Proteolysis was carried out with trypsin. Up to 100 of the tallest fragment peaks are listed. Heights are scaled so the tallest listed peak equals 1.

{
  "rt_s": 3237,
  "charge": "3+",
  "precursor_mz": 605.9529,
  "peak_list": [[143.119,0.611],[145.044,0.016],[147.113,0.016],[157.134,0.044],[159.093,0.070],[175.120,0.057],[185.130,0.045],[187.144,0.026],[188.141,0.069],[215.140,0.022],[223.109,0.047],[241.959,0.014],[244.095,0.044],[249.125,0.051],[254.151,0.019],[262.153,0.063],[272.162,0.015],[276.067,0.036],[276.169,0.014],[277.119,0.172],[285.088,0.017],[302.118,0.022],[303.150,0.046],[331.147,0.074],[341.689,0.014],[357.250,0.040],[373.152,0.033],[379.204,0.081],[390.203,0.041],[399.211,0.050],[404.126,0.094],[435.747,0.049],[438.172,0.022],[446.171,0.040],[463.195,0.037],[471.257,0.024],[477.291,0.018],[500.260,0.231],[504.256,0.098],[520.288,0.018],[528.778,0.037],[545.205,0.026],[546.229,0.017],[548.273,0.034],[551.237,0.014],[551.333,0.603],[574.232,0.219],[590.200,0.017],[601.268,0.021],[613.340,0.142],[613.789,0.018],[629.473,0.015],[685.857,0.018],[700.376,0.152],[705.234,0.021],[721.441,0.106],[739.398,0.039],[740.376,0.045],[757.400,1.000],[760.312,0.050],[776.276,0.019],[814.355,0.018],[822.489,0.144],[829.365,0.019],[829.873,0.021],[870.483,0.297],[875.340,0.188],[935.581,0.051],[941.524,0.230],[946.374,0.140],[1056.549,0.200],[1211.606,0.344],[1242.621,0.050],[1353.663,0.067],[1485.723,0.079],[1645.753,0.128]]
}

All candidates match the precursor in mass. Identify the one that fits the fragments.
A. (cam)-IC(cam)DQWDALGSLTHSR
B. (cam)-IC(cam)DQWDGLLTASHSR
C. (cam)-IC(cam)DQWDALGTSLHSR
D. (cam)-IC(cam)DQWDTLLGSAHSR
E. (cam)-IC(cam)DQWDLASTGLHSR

(cam)-IC(cam)DQWDALGSLTHSR, labeled A. Matching the b and y ions to the spectrum gives 24 for A, 16 for B, 22 for C, 16 for D and 18 for E.

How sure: 0.90
Ions assigned: [(757.400, "y7"), (143.119, "a1"), (870.483, "y8"), (500.260, "y4"), (941.524, "y9"), (574.232, "b4"), (1056.549, "y10"), (875.340, "b6"), (700.376, "y6"), (613.340, "y5"), (946.374, "b7"), (1645.753, "y14"), (404.126, "C(cam)DQ internal"), (379.204, "y7(2+)"), (1485.723, "y13"), (331.147, "b2"), (159.093, "W immonium"), (1353.663, "y12-NH3"), (262.153, "y2"), (175.120, "y1"), (1242.621, "y11"), (399.211, "y3"), (760.312, "b5"), (435.747, "y8(2+)"), (303.150, "a2"), (185.130, "AL internal"), (740.376, "y7-NH3"), (244.095, "DQ internal"), (157.134, "AL-CO internal"), (446.171, "b3"), (739.398, "y7-H2O"), (528.778, "y10(2+)"), (276.067, "C(cam)D internal"), (373.152, "WDA internal"), (187.144, "LT-CO internal"), (545.205, "DQWD internal"), (471.257, "y9(2+)"), (215.140, "LT internal"), (302.118, "WD internal"), (685.857, "y12(2+)"), (341.689, "y6-H2O(2+)")]